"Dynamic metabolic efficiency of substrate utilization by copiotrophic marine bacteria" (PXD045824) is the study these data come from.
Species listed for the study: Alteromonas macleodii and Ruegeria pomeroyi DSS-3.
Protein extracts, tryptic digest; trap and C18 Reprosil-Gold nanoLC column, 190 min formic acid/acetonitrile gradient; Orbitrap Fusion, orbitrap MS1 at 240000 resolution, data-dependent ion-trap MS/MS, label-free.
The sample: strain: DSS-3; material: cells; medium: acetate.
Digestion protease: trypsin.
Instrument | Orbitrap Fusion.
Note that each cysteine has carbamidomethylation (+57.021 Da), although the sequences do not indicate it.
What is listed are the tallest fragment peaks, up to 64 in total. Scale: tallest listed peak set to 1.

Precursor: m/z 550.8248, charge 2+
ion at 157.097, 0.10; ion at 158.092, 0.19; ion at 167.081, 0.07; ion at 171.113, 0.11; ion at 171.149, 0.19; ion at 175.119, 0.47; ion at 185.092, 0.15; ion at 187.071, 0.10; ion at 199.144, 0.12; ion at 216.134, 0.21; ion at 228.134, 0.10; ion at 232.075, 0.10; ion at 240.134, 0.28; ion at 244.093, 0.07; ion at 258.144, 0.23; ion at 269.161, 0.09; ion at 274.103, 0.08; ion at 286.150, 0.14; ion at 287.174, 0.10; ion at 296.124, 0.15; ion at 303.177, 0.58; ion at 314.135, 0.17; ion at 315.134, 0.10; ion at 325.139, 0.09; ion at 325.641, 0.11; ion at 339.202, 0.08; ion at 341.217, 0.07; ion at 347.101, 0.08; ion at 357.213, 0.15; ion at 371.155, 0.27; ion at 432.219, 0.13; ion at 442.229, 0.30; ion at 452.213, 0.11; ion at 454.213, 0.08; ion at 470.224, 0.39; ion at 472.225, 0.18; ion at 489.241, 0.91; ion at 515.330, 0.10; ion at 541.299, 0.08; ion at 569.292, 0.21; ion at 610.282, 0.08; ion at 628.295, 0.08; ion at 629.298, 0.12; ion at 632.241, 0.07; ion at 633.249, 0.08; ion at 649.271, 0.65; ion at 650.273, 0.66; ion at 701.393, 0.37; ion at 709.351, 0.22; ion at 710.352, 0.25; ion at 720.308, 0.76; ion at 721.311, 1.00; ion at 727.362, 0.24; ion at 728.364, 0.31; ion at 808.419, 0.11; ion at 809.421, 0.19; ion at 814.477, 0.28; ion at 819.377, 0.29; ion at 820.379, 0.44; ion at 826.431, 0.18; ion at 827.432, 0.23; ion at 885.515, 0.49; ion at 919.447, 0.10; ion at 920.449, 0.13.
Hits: {"SKALGEAGVLR": "99%"}
PTMs: none
Calculated mass: 1099.6350 Da
Explained intensity: 17%
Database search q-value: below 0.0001
Protein match: NADH ubiquinone oxidoreductase, putative (SPO3772, Q5LLZ2)
Location: 131-141
Protein's organism: Ruegeria pomeroyi
Precursor neutral mass: 1099.635 Da
Residues the ladder does not order: S1-K2, G5-E6, A7-L10
Ions assigned: [(175.119, "y1"), (515.330, "y5"), (701.393, "y7"), (814.477, "y8"), (885.515, "y9"), (216.134, "b2"), (287.174, "b3"), (158.092, "y1-NH3"), (269.161, "b3-H2O"), (569.292, "b6-NH3")]